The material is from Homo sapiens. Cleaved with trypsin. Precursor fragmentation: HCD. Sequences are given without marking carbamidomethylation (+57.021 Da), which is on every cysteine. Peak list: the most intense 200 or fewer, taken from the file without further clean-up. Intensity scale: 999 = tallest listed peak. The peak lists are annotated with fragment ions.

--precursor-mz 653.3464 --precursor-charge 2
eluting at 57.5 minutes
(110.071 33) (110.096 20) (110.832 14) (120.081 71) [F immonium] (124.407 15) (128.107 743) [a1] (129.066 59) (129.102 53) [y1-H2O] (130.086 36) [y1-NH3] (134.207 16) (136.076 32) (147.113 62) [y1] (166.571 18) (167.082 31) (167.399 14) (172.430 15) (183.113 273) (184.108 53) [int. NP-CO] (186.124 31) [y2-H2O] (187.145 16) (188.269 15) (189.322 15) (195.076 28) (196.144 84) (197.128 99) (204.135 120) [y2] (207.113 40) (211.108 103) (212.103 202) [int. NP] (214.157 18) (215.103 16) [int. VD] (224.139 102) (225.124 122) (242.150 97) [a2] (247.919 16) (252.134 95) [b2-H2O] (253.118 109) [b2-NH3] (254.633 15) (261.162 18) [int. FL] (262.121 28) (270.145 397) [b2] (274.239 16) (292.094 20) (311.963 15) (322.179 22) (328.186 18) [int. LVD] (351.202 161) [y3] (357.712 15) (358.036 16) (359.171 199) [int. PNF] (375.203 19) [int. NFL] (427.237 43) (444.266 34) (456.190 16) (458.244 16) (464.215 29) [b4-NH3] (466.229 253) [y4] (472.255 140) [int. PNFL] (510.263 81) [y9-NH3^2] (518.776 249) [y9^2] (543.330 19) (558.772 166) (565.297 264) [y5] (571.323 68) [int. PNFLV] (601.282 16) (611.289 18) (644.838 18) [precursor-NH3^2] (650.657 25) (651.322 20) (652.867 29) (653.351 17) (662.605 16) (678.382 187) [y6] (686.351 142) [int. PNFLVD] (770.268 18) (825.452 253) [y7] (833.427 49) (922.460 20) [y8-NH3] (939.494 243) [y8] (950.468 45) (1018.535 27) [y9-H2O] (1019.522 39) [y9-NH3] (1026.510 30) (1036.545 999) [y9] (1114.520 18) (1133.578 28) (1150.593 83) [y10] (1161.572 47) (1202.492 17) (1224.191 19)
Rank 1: (ac)-LNPNFLVDFGK
Probability correct: 0.99
PTMs: acetylation on the N-terminus
Elemental formula: C62H92N14O17
Theoretical neutral mass: 1304.6765 Da
Share of listed intensity explained: 73%
Bonds covered: 10 of 10
Observed mass: 1304.678 Da